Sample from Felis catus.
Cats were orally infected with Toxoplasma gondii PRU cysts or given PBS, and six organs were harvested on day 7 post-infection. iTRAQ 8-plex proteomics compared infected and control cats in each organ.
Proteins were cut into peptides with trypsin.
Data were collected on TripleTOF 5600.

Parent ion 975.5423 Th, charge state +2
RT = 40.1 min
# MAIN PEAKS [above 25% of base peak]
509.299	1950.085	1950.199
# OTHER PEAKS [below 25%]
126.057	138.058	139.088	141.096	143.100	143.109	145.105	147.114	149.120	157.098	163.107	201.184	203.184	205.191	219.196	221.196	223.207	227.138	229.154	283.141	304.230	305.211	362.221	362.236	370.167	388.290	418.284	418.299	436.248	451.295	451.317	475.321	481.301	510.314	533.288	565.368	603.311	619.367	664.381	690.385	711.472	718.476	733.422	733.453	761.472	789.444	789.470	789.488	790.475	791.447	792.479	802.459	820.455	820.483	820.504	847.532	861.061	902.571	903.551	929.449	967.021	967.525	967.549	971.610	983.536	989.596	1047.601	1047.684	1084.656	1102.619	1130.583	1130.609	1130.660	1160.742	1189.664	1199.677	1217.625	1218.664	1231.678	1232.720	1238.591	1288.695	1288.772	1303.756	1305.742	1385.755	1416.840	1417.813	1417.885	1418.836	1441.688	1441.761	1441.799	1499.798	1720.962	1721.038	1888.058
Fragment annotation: 451.32: y1+ +K[+304.2054], 565.37: y2+ +N, 733.45: y4+ +PA, 967.55: y6+ +FS, 1441.80: y10+, 362.24: b1+ +[+304.2054]-G, 509.30: b2+ +F, 820.48: b5+ +PTI, 983.54: b6+ +Y, 1130.61: b7+ +F, 1385.76: b10+ +SPA, 1499.80: b11+ +N, 619.37: y3-NH3+, 802.46: y5-H2O+, 481.30: a2+, 1102.62: a7+, 967.02: parent-NH3++, 1950.09: parent+, 283.14: internal-PAN, 305.21: cleaved tag
Possible identities:
  [+304.2054]-GFPTIYFSPANK[+304.2054], probability 0.99
Elemental formula: C79[13C]14H140N20[15N]2O23 | Monoisotopic mass: 1949.0872 Da | Mass error: -8.8 ppm | Matched intensity: 39% | Protein match: Protein disulfide-isomerase (PDIA3, A0ABI8ACP4) | Residues: 449-460 | Measured neutral mass: 1949.070 Da | Order not shown by the fragments: P3-I5, P9-A10